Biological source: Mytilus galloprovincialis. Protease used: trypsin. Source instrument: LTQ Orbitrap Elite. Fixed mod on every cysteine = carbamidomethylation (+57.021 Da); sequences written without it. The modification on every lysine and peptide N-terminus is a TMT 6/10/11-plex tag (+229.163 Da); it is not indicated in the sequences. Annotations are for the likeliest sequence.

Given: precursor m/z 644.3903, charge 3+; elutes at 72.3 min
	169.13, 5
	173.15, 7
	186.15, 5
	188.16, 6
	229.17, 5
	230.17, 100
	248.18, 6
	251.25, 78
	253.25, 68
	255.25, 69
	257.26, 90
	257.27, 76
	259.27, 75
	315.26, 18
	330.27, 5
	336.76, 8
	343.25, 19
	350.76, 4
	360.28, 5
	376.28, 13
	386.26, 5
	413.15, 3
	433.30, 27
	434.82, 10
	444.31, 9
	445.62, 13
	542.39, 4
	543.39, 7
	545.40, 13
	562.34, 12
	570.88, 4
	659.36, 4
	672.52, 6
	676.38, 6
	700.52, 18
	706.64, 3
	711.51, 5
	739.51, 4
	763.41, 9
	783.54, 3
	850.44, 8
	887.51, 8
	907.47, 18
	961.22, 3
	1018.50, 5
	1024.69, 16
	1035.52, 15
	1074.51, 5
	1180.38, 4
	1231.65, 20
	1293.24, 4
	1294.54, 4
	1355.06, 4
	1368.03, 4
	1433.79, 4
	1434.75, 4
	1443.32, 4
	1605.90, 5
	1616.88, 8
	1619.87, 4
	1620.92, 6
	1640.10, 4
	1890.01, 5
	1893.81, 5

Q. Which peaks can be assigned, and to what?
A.
  230.17 intact tag
  315.26 a1
  343.25 b1
  350.76 b2^2
  376.28 y1
  433.30 y2
  562.34 y3
  659.36 y4-NH3
  672.52 a2
  676.38 y4
  700.52 b2
  763.41 y5
  850.44 y6
  907.47 y7
  1018.50 y8-NH3
  1024.69 b5
  1035.52 y8
  1231.65 y10

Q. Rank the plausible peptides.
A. LKPVQGSSNEGK
Est. probability: 0.90